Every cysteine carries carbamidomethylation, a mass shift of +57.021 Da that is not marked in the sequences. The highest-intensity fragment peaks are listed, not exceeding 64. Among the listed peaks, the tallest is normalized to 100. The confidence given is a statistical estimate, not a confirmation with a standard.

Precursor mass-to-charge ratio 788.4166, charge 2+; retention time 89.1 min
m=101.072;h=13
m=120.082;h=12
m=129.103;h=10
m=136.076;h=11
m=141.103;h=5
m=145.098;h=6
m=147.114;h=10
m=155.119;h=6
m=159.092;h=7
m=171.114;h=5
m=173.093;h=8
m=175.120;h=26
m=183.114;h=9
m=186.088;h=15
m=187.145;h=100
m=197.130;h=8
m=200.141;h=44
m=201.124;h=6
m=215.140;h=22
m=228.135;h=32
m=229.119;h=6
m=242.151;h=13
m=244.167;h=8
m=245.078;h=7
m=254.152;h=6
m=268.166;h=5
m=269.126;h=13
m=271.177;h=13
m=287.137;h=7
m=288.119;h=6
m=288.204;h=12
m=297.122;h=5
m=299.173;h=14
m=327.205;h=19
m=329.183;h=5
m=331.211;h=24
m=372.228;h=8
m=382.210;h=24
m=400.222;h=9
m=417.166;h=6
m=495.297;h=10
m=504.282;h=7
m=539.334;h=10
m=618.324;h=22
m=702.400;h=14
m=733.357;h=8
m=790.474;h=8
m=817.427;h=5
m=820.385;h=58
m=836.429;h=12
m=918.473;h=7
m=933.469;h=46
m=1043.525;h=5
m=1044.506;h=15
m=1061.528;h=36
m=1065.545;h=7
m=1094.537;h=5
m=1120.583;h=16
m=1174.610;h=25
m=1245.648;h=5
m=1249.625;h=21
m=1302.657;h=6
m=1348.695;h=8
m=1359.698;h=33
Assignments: 101.072 [Q immonium], 136.076 [Y immonium], 175.120 [y1], 200.141 [a2], 228.135 [b2], 327.205 [b3], 331.211 [y3], 836.429 [y7], 918.473 [y8-NH3], 1120.583 [y10], 1249.625 [y11], 1348.695 [y12]
Potential peptides: {"NLVEGQVNLYDGVR": "99%"}
Formula: C68H110N20O23
Calculated monoisotopic mass: 1574.8053 Da
Bonds covered: 6 of 13
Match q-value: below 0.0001
Taxon: Candida albicans
Precursor neutral mass: 1574.819 Da
Another precursor seems to contribute: TIGGALQISDNSELR (2+, m/z 787.42): 215.140 [b2], 288.204 [y2], 329.183 [b4], 400.222 [b5], 504.282 [y4], 618.324 [y5], 733.357 [y6], 820.385 [y7], 933.469 [y8], 1061.528 [y9], 1174.610 [y10], 1245.648 [y11], 1359.698 [y13]

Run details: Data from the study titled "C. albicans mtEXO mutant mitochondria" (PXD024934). Source organism: Candida albicans. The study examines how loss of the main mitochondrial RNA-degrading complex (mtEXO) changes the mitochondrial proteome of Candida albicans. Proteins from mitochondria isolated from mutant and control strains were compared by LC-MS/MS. The digest was prepared with trypsin. Note that the data were acquired on LTQ Orbitrap Elite with HCD fragmentation.